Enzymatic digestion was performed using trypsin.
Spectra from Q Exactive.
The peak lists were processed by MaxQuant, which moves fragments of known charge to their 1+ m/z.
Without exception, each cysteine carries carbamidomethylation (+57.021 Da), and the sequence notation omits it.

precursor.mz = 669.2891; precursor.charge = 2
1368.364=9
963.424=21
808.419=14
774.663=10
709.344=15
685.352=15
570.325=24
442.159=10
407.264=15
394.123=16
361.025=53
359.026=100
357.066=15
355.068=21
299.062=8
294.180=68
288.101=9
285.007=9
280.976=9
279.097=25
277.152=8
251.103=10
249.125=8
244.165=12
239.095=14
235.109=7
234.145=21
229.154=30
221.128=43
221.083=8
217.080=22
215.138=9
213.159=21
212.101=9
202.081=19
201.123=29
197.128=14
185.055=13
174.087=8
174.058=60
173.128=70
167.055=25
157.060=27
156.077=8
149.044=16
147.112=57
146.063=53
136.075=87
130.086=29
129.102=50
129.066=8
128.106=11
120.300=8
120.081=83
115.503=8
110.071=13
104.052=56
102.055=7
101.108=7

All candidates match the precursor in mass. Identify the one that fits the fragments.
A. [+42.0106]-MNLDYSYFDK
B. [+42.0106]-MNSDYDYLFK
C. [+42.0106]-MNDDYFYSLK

Selected: B, [+42.0106]-MNSDYDYLFK. Matched b and y ions by option: 3 for A, 7 for B and 3 for C.

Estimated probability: 99%
Peak annotations: 101.108 [immonium K], 104.052 [immonium M], 120.081 [immonium F], 129.102 [y1-H2O], 130.086 [y1-NH3], 136.075 [immonium Y], 146.063 [a1], 147.112 [y1], 174.058 [b1], 277.152 [y2-NH3], 288.101 [b2], 294.180 [y2], 394.123 [internal DYD], 407.264 [y3], 442.159 [internal YDY], 570.325 [y4], 685.352 [y5]